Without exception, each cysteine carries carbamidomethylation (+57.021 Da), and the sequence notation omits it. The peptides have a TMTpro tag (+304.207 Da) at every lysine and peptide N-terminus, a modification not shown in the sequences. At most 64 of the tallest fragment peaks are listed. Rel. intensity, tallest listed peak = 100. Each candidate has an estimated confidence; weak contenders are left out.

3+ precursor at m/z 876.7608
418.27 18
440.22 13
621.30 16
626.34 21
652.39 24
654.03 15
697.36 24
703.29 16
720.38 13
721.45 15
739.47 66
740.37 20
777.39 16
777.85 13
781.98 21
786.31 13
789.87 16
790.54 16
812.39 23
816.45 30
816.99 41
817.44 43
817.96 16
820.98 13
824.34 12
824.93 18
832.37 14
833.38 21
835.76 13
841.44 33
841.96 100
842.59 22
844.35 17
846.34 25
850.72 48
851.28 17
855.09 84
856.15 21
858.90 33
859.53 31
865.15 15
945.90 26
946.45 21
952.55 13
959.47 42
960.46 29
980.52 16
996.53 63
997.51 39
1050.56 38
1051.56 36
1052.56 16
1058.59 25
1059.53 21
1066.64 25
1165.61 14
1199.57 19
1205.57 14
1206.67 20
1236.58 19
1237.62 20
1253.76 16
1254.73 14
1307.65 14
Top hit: IAYSPCPNDTFVFDAWAHGR - almost certain, 99%
Modified residues: only the fixed ones; Calculated mass: 2627.2552 Da; Precursor mass error: +2.0 ppm; Intensity explained: 34%; Bonds covered: 12 of 19; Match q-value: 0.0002; Species: Streptomyces formicae; Observed mass: 2627.261 Da; Residues whose order the peaks leave open: A2-Y3, P5-C6, P7-D9, A17-R20
Assigned peaks: 418.27 -> b1 | 440.22 -> y4 | 626.34 -> y5 | 652.39 -> b3 | 654.03 -> y11++ | 697.36 -> y6 | 721.45 -> b4-H2O | 739.47 -> b4 | 740.37 -> b4 M+1 | 812.39 -> y7 | 816.99 -> y14++ | 835.76 -> b12++ | 945.90 -> y16++ | 959.47 -> y8 | 960.46 -> y8 M+1 | 996.53 -> b6 | 997.51 -> b6 M+1 | 1058.59 -> y9 | 1059.53 -> y9 M+1 | 1205.57 -> y10

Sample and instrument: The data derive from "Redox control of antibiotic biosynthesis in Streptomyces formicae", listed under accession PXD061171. Organism of origin: Streptomyces formicae. Recorded for this sample: material: whole-cell biomass; medium: SFM agar; time: 5 days growth. The proteins had been digested by trypsin. Spectra were recorded on Orbitrap Eclipse using CID fragmentation. Expect fragment mass errors of up to 0.5 m/z.